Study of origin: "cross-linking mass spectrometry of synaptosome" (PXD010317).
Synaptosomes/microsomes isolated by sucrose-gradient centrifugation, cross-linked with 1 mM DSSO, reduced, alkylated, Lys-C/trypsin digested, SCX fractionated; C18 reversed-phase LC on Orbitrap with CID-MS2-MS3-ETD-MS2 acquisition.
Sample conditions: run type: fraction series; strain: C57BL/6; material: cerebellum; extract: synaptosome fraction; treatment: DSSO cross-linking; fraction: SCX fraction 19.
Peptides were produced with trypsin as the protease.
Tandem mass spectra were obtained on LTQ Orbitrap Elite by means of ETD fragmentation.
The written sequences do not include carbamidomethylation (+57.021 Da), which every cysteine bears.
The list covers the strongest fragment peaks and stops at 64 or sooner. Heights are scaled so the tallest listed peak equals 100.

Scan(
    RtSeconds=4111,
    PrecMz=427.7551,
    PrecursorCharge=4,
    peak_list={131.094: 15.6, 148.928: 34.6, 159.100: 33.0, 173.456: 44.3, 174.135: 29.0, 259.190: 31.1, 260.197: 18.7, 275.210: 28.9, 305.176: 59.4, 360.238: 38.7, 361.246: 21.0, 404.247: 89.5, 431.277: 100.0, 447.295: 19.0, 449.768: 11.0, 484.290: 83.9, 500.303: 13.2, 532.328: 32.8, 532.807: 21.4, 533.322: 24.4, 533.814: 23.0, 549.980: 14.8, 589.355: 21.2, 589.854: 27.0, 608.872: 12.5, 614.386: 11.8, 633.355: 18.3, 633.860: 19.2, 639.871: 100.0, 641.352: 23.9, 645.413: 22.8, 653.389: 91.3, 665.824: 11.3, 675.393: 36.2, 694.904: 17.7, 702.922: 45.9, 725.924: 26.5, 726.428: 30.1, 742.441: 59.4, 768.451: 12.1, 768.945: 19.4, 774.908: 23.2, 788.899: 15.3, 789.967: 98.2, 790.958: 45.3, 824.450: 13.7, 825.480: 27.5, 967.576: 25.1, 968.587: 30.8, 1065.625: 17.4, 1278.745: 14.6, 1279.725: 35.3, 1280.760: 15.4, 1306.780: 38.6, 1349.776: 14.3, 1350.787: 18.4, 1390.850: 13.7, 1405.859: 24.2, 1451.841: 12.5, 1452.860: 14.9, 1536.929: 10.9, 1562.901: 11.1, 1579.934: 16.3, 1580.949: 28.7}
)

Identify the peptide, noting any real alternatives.
- RMVIPQQPPLTATKK [99%]

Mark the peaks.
{"131.094": "z1", "174.135": "c1", "259.190": "z2", "260.197": "z2+H", "275.210": "y2", "305.176": "c2", "360.238": "z3", "361.246": "z3+H", "404.247": "c3", "431.277": "z4", "447.295": "y4", "484.290": "z9^2+", "532.328": "z5", "532.807": "c9^2+", "589.355": "c10^2+", "589.854": "c10^2+ iso1", "614.386": "c5", "639.871": "c11^2+", "645.413": "z6", "653.389": "z12^2+", "675.393": "c12^2+", "702.922": "z13^2+", "725.924": "c13^2+", "726.428": "c13^2+ iso1", "742.441": "c6", "768.451": "z14^2+", "768.945": "z14^2+ iso1", "789.967": "c14^2+", "967.576": "z9", "968.587": "z9+H", "1278.745": "c11", "1306.780": "z12+H", "1349.776": "c12", "1350.787": "c12 iso1"}

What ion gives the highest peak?
Identity of m/z 431.277: z4 - the last 4 residues (ATKK), charge 1+.

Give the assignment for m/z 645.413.
m/z 645.413: z6, the last 6 residues (LTATKK), charge 1+.

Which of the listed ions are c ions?
c1, c2, c3, c5, c6, c9, c10, c11, c12, c13 and c14.